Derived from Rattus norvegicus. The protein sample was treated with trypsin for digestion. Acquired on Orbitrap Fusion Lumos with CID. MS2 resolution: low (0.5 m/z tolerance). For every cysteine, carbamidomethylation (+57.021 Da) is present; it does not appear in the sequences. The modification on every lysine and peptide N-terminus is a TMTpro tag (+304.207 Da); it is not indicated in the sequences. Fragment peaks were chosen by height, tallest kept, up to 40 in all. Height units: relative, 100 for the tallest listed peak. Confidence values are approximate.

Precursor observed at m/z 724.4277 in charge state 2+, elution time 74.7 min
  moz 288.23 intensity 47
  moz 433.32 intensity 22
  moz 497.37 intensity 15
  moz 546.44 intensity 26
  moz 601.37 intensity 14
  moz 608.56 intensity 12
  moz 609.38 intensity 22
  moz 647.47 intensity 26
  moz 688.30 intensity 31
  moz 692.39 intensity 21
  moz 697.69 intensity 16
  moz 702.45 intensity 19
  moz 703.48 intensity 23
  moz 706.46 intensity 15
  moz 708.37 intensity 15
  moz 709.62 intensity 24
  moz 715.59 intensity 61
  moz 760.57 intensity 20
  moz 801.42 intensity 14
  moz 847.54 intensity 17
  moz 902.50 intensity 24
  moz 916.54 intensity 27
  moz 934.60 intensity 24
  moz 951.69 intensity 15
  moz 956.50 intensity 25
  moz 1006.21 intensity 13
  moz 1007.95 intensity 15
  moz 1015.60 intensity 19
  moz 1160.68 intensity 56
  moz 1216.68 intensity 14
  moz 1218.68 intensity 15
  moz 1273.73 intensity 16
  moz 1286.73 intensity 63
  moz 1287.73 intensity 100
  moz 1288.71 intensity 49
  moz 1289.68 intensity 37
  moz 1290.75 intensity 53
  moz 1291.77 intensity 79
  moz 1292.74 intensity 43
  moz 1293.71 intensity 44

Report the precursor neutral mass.
In daltons, 1446.841, from (m/z − 1.00728) × 2.

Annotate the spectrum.
288.23  y2
601.37  y5
688.30  y6
801.42  y7
902.50  y8
1015.60  y9
433.32  b2
546.44  b3
647.47  b4
760.57  b5
847.54  b6
934.60  b7
1160.68  b9
1273.73  b10
497.37  y4-NH3
916.54  b7-H2O
715.59  prec-H2O++

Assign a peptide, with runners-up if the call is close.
{"GALTLSSPEIR": 0.99}